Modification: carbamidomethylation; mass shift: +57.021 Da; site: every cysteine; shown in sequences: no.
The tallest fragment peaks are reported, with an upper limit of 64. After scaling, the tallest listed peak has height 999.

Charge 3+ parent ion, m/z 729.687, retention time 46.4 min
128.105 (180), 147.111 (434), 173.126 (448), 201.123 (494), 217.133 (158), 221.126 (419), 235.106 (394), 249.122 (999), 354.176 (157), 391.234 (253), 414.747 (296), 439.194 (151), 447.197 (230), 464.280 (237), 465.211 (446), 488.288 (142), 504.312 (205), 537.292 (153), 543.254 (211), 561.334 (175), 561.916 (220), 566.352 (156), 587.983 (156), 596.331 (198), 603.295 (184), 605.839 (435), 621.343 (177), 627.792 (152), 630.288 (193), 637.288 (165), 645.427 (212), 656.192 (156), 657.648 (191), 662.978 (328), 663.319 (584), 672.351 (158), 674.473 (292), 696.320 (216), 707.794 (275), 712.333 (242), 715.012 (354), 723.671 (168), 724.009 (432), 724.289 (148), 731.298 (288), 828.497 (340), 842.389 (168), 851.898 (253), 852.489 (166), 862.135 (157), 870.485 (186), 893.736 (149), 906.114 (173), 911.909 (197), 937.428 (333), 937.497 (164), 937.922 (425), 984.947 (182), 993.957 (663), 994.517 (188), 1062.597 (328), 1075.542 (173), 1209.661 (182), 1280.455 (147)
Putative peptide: no peptide assigned
Observed mass: 2186.039 Da

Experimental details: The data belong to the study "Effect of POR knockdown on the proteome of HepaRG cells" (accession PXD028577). The origin of the sample is Homo sapiens. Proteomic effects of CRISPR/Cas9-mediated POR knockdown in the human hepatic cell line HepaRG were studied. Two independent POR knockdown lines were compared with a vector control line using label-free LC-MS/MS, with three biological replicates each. Conditions of this sample: strain: HepaRG; material: differentiated HepaRG cells. The peptides come from proteins digested with trypsin. The data come from 6550 iFunnel Q-TOF LC/MS.